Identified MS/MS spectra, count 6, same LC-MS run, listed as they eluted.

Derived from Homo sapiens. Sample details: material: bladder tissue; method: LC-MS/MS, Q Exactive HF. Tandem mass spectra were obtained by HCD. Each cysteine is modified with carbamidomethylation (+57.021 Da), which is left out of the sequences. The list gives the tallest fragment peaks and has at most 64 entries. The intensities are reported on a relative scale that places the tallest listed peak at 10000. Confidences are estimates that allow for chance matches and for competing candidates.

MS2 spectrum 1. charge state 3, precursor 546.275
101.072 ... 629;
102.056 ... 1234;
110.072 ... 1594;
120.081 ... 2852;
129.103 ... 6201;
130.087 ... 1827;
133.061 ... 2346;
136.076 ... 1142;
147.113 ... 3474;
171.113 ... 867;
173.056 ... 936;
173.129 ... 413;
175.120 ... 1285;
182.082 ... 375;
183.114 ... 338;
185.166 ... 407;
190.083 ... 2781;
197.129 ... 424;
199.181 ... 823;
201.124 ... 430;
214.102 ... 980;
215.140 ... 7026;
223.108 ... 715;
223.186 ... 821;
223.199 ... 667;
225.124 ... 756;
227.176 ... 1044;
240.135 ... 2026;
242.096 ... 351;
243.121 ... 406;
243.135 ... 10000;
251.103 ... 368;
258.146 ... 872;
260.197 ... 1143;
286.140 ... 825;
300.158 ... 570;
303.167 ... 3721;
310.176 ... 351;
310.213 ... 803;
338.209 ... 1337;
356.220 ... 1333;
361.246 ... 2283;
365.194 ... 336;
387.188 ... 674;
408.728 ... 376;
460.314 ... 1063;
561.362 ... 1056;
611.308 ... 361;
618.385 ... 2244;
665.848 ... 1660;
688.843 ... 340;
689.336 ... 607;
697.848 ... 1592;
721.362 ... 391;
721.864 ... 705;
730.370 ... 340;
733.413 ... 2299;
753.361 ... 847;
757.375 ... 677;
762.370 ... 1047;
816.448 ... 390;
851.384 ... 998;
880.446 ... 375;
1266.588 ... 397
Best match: LEKEEQM[+15.9949]DGTVTLK
Confidence: almost certain, 99%
Other contenders: none
Fragment annotation: 243.135 (b2); 215.140 (a2); 129.103 (y1-H2O); 147.113 (y1); 733.413 (y7); 361.246 (y3); 618.385 (y6); 240.135 (internal EK-H2O); 130.087 (y1-NH3); 665.848 (y12-CH4SO(2+)); 697.848 (y12(2+)); 102.056 (immonium E); 260.197 (y2); 460.314 (y4); 561.362 (y5); 762.370 (y13(2+)); 173.056 (internal DG); 258.146 (internal EK); 753.361 (y13-H2O(2+)); 225.124 (b2-H2O); 757.375 (b6); 387.188 (internal EKE); 101.072 (immonium Q); 689.336 (y12-NH3(2+)); 201.124 (internal TV); 173.129 (internal TV-CO); 1266.588 (y11); 816.448 (y8-CH4SO); 880.446 (y8); 611.308 (b5-H2O); 688.843 (y12-H2O(2+)); 730.370 (y13-CH4SO(2+)); 183.114 (internal TV-H2O)

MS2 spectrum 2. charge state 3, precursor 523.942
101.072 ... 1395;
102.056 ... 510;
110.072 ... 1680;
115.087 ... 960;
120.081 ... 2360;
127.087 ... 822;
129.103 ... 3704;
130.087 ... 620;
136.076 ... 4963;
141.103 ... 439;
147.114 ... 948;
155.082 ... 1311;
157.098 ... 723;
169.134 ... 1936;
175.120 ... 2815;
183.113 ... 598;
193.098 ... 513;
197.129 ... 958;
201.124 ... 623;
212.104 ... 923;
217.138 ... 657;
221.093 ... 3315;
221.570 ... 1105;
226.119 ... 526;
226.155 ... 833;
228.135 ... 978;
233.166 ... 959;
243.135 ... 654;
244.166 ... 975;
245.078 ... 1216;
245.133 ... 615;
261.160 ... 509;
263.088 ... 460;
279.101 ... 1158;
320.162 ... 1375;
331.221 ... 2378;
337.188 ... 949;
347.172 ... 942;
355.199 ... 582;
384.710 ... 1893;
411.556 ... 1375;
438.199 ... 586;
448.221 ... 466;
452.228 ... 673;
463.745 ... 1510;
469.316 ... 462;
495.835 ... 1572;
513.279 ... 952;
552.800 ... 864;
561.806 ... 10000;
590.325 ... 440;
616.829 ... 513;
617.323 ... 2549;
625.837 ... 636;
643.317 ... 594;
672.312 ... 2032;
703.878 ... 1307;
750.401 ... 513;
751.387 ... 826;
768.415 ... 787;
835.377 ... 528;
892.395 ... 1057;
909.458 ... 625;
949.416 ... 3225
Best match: YGVQPVGTPGAPDRR
Confidence: almost certain, 99%
Other contenders: none
Fragment annotation: 561.806 (y11(2+)); 136.076 (immonium Y); 129.103 (internal GV-CO); 221.093 (b2); 175.120 (y1); 617.323 (y12-NH3(2+)); 331.221 (y2); 169.134 (internal PV-CO); 384.710 (y7(2+)); 463.745 (y9(2+)); 101.072 (immonium Q); 320.162 (b3); 155.082 (internal PG); 703.878 (y14(2+)); 228.135 (internal VQ); 197.129 (internal PV); 513.279 (y10(2+)); 552.800 (y11-H2O(2+)); 751.387 (y7-NH3); 127.087 (internal PG-CO); 768.415 (y7); 157.098 (internal GV); 625.837 (y12(2+)); 909.458 (y9-NH3); 438.199 (internal PGAPD); 355.199 (internal PVGT); 226.119 (internal QP); 750.401 (y7-H2O); 193.098 (a2); 616.829 (y12-H2O(2+)); 448.221 (b4)

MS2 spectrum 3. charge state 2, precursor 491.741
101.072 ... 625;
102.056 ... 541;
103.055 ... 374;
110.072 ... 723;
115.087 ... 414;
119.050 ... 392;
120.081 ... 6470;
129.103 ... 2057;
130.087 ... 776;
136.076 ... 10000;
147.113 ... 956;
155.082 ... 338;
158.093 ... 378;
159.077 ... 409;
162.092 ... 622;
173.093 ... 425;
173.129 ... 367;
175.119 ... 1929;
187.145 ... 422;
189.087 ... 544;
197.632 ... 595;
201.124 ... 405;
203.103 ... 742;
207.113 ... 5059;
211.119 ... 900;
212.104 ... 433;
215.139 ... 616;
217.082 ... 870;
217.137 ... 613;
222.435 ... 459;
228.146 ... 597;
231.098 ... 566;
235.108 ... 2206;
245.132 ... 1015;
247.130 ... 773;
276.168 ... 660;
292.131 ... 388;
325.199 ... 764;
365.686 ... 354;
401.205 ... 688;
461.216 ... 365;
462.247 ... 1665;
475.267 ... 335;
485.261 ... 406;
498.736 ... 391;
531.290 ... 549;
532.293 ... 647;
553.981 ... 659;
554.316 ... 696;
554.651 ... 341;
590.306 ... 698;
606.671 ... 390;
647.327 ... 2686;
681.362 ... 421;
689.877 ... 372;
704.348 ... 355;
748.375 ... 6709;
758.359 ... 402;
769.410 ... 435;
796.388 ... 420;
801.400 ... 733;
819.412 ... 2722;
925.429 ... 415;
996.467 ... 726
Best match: YATGQWTR
Confidence: almost certain, 99%
Other contenders: none
Fragment annotation: 136.076 (immonium Y); 748.375 (y6); 207.113 (a2); 819.412 (y7); 647.327 (y5); 235.108 (b2); 175.119 (y1); 462.247 (y3); 801.400 (y7-H2O); 590.306 (y4); 401.205 (y7-H2O(2+)); 276.168 (y2); 101.072 (immonium Q); 173.093 (internal AT); 159.077 (internal TG); 158.093 (y1-NH3); 365.686 (y6-H2O(2+)); 155.082 (internal AT-H2O)

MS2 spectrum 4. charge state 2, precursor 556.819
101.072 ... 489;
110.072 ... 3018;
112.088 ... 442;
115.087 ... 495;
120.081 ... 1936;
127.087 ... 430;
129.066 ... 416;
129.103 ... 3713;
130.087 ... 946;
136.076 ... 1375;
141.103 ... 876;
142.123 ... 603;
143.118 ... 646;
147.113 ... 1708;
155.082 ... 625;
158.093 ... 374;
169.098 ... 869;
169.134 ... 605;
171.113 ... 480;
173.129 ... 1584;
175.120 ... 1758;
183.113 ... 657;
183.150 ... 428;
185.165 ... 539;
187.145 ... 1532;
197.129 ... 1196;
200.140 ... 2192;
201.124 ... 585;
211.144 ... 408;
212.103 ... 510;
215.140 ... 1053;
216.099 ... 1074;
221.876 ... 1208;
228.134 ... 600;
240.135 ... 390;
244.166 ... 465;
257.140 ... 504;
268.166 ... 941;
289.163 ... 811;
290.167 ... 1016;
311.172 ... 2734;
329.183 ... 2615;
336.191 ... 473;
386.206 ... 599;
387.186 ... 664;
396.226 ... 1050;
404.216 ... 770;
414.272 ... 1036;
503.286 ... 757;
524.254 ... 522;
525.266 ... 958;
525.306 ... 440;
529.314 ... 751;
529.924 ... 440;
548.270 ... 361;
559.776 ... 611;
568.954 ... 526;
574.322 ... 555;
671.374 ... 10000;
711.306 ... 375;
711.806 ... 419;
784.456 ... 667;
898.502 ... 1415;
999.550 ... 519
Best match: LTNIPAVQEK
Confidence: almost certain, 99%
Other contenders: none
Fragment annotation: 671.374 (y6); 129.103 (y1-H2O); 311.172 (b3-H2O); 329.183 (b3); 200.140 (internal NI-CO); 147.113 (y1); 187.145 (a2); 898.502 (y8); 197.129 (b2-H2O); 216.099 (internal TN); 215.140 (b2); 396.226 (internal NIPA); 525.266 (internal PAVQE); 130.087 (y1-NH3); 268.166 (internal PAV); 141.103 (internal PA-CO); 169.098 (internal PA); 404.216 (y3); 503.286 (y4); 784.456 (y7); 387.186 (y3-NH3); 143.118 (internal AV-CO); 228.134 (internal NI); 386.206 (y3-H2O); 574.322 (y5); 999.550 (y9); 101.072 (immonium Q); 171.113 (internal AV); 336.191 (y6(2+)); 183.150 (internal IP-CO); 211.144 (internal IP)

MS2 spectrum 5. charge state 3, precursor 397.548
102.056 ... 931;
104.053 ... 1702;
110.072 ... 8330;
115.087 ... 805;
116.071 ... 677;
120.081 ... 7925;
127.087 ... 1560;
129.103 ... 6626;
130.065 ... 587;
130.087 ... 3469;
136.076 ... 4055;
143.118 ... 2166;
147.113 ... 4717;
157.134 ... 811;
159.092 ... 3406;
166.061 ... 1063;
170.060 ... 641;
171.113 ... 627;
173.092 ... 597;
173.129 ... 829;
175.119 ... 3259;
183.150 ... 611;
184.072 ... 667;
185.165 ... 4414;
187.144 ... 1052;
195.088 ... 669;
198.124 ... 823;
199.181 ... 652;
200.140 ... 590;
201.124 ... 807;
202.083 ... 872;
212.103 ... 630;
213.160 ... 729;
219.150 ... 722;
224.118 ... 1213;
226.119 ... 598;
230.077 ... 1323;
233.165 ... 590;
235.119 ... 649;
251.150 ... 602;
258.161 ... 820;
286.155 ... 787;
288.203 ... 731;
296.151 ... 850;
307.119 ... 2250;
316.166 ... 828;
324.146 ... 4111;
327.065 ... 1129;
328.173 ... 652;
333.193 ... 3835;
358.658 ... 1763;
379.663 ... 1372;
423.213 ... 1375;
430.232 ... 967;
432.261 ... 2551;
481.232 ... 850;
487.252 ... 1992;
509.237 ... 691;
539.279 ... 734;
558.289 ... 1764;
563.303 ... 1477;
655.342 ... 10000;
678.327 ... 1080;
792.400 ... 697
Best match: LVWHPAGPGEK
Confidence: almost certain, 99%
Other contenders: none
Fragment annotation: 655.342 (y7); 110.072 (immonium H); 129.103 (y1-H2O); 147.113 (y1); 185.165 (a2); 130.087 (y1-NH3); 159.092 (immonium W); 487.252 (y5); 558.289 (y6); 423.213 (internal VWH); 430.232 (y4); 102.056 (immonium E); 481.232 (y9-NH3(2+)); 539.279 (y10(2+)); 213.160 (b2); 792.400 (y8); 509.237 (internal PAGPGE); 328.173 (y7(2+)); 212.103 (internal GPG); 226.119 (internal PAG)

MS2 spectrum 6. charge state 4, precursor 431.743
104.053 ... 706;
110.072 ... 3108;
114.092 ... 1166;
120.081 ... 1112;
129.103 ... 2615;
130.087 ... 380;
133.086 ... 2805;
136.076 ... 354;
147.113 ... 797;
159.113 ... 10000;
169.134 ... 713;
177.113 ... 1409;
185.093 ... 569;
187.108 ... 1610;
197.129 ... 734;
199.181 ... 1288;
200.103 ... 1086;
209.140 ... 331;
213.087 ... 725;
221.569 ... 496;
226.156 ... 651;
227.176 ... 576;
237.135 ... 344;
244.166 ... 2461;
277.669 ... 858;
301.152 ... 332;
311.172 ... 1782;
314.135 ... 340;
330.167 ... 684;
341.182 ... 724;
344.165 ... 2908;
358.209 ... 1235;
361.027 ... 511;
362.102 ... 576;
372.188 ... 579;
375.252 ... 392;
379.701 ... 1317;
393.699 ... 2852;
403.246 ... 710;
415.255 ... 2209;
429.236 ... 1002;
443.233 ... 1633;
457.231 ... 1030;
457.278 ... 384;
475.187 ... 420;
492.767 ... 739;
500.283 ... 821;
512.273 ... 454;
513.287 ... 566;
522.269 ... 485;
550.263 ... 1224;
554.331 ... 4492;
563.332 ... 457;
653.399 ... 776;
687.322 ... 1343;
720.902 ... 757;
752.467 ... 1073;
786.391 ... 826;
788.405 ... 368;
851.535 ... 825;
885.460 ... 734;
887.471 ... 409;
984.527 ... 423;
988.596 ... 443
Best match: SVPDTVHHVVVPVNPK
Confidence: almost certain, 99%
Other contenders: none
Fragment annotation: 159.113 (a2); 554.331 (y5); 110.072 (immonium H); 129.103 (y1-H2O); 244.166 (y2); 311.172 (internal PVN); 187.108 (b2); 687.322 (internal PDTVHH); 358.209 (y3); 550.263 (internal PDTVH); 752.467 (y7); 277.669 (y5(2+)); 851.535 (y8); 147.113 (y1); 653.399 (y6); 720.902 (y13(2+)); 197.129 (internal VP); 213.087 (internal PD); 341.182 (y3-NH3); 169.134 (internal VP-CO); 226.156 (y2-H2O); 185.093 (internal PD-CO); 513.287 (y14(3+)); 563.332 (y10(2+)); 988.596 (y9); 457.278 (y4); 130.087 (y1-NH3); 237.135 (internal VH); 314.135 (internal PDT); 209.140 (internal VH-CO)